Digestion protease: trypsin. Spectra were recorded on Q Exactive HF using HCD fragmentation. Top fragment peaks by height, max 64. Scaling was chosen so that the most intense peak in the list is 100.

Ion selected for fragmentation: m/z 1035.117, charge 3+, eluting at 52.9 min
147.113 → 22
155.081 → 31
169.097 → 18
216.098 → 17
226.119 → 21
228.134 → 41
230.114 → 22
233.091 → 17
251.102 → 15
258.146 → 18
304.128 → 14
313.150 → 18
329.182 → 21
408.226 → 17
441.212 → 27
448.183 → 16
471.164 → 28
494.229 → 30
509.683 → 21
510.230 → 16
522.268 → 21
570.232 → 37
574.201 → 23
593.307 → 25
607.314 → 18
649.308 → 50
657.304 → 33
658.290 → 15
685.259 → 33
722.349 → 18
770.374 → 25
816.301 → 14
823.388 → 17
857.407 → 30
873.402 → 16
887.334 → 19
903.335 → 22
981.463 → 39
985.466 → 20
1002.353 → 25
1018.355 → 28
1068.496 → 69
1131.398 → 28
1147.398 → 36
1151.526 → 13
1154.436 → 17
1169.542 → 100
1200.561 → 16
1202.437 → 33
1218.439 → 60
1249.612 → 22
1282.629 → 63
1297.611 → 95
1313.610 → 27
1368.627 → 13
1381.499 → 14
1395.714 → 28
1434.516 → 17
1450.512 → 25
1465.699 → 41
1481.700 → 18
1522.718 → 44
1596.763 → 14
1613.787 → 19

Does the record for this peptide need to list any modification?
Yep: deamidation on N1 and oxidation on M7.

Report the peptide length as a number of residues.
28 residues long.

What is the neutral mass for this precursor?
Subtract 1.00728 from the m/z and multiply the result by 3: 3102.329 Da.

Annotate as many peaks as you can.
{"147.113": "y1", "155.081": "internal GP", "169.097": "internal PA", "216.098": "internal SQ", "226.119": "internal GPA", "233.091": "internal YS-H2O", "251.102": "internal YS", "258.146": "y2-H2O", "313.150": "internal PSQ", "441.212": "internal PSQQ", "471.164": "b4", "494.229": "y4", "509.683": "b9++", "570.232": "b5", "574.201": "b10++", "607.314": "y5", "649.308": "y11++", "685.259": "b6", "770.374": "y6", "857.407": "y7", "903.335": "b8", "985.466": "y8", "1018.355": "b9", "1147.398": "b10", "1154.436": "b11-CH4SO", "1200.561": "y10", "1218.439": "b11", "1297.611": "y11", "1381.499": "b12", "1450.512": "b13-H2O", "1465.699": "y13", "1522.718": "y14"}

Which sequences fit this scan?
N(deam)SMHVDM(ox)ADEAYSIGPAPSQQSYLSMEK 85%; another sequence or form 15%